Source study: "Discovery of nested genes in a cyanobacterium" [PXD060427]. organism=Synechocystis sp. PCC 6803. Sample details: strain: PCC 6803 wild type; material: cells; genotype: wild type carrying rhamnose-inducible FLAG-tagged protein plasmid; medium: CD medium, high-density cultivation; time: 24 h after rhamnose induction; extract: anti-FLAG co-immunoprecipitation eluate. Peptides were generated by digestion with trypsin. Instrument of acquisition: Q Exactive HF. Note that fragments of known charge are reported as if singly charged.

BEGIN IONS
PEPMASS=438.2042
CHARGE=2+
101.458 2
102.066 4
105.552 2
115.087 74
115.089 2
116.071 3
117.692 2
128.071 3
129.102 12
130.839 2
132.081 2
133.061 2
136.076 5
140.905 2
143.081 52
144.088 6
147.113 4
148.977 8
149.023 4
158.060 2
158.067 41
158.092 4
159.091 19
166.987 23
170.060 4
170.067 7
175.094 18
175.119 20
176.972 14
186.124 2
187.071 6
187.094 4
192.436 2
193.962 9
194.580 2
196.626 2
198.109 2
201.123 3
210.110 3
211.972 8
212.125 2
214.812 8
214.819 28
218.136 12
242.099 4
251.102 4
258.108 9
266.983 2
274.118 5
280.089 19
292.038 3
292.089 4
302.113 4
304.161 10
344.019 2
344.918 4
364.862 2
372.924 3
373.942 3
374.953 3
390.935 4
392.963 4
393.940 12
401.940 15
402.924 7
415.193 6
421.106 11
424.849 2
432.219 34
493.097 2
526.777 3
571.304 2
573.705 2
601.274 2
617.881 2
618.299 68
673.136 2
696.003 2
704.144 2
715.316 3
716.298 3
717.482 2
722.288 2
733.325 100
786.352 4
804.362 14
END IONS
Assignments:
a2+ 115.087
b2+ 143.081
y1-NH3+ 158.092
immonium W 159.091
y1+ 175.119
internal AD 187.071
b3+ 258.108
internal DW-CO 274.118
internal DW 302.113
y2+ 304.161
y3-NH3+ 415.193
y3+ 432.219
y4-NH3+ 601.274
y4+ 618.299
y5-H2O+ 715.316
y5-NH3+ 716.298
y5+ 733.325
y6-H2O+ 786.352
y6+ 804.362
Candidates, best first:
1) AADWQER | 99%
Chemical formula: C37H54N12O13 | Calculated mass: 874.3933 Da | Matched intensity: 53% | Backbone bonds with an ion: 6 of 6 | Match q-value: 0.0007 | Source protein: NAD(P)H-quinone oxidoreductase subunit J (ndhJ, P19125) | Residues: 127-133 | Organism: Synechocystis sp. | Neutral mass: 874.394 Da | Residues the ladder does not order: none